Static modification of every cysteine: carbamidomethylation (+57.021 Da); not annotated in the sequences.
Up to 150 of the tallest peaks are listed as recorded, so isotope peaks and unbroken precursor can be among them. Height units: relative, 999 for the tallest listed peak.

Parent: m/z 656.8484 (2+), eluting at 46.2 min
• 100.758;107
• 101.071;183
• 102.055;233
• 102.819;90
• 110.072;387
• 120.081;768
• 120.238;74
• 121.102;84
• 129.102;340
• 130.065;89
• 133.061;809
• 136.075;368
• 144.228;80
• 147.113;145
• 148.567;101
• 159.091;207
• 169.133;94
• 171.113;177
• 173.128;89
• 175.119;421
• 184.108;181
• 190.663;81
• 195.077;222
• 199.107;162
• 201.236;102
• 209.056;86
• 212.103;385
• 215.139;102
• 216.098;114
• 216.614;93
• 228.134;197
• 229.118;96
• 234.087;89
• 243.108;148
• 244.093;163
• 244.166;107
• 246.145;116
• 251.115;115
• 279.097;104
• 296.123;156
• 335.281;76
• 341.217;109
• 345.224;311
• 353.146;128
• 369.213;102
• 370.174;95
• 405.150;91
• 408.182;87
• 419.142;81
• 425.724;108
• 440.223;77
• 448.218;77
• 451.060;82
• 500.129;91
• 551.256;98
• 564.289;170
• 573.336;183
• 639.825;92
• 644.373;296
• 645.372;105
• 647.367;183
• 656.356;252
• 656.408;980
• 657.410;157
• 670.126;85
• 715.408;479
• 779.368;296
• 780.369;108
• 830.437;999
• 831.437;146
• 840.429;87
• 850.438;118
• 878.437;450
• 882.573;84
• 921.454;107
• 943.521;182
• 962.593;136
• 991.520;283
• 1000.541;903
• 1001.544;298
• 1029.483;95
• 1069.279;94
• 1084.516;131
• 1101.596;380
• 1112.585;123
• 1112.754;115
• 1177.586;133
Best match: NPTGIDAALDAVR
Est. probability: 99%
PTMs: none | Theoretical neutral mass: 1311.6783 Da | Cleavages seen: 9 of 12 | Protein match: Alanine--tRNA ligase (alaS, P9WFW7) | Order not fixed by the main ion series: N1-P2, L9-D10, A11-V12
Explained peaks: 175.119 (y(1)), 184.108 (a(2)), 195.077 (b(2)-NH3), 212.103 (b(2)), 296.123 (b(3)-NH3), 345.224 (y(3)), 353.146 (b(4)-NH3), 369.213 (PTGI internal), 370.174 (b(4)), 573.336 (y(5)), 644.373 (y(6)), 645.372 (y(6) M+1), 715.408 (y(7)), 830.437 (y(8)), 831.437 (y(8) M+1), 943.521 (y(9)), 1000.541 (y(10)), 1001.544 (y(10) M+1), 1101.596 (y(11))

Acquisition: The study's record names Homo sapiens and Mycobacterium tuberculosis H37Rv. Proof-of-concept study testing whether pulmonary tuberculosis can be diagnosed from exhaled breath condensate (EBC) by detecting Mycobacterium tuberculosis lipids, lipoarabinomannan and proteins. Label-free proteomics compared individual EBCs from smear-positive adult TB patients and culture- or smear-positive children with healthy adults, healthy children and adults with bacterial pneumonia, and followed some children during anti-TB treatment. Conditions of this sample: material: exhaled breath condensate; extract: total protein, trypsin digest. The protein sample was treated with trypsin for digestion. Instrument of acquisition: Q Exactive HF-X.